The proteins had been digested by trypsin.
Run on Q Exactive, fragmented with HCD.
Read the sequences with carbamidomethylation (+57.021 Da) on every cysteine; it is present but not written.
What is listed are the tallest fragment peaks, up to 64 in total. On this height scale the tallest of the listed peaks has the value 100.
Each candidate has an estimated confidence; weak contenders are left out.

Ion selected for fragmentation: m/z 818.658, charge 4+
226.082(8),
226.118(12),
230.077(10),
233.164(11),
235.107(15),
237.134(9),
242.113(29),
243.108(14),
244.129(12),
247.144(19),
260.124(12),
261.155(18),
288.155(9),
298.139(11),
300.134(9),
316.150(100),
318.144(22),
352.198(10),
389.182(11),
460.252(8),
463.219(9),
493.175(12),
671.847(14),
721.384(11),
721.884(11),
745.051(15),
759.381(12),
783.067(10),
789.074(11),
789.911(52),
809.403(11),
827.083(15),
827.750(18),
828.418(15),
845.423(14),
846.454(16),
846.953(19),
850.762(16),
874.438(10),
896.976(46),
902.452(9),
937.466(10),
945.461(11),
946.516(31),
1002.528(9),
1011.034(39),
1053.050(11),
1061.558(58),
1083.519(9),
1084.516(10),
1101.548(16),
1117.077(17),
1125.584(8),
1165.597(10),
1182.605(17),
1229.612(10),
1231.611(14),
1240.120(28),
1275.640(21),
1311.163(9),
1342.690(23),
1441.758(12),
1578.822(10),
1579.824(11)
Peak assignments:
y2 +NK	261.155
y4 +AQ	460.252
y7 +PMA	759.381
y10 +GER	1101.548
y11 +Q	1229.612
y12 +L	1342.690
y12++	671.847
y13 +V	1441.758
y13++	721.384
y14 +H	1578.822
y14++	789.911
y15++ +I	846.454
y16++ +T	896.976
y17++ +V	946.516
y18++ +E	1011.034
y19++ +T	1061.558
y20++ +Q	1125.584
y21++ +N	1182.605
y22++ +D	1240.120
y22+++	827.083
y23++ +A	1275.640
y23+++	850.762
y24++ +A	1311.163
y24+++	874.438
b3 +SEV	316.150
b4 +F	463.219
y2-NH3	244.129
y10-NH3	1084.516
y18-NH3++	1002.528
y19-NH3++	1053.050
y20-NH3++	1117.077
y22-NH3++	1231.611
b3-H2O	298.139
a3	288.155
internal DN	230.077
internal FS	235.107
internal HV	237.134
internal STA-H2O	242.113
internal NQ	243.108
internal VF	247.144
internal STA	260.124
internal TIH	352.198
y13++ isotope	721.884
y15++ isotope	846.953
y14 isotope	1579.824
Ranking: {"SEVFSTAADNQTEVTIHVLQGERPMAAQNK": "99%"}
Modifications: none | Calculated mass: 3270.5939 Da | Bond coverage: 20 of 29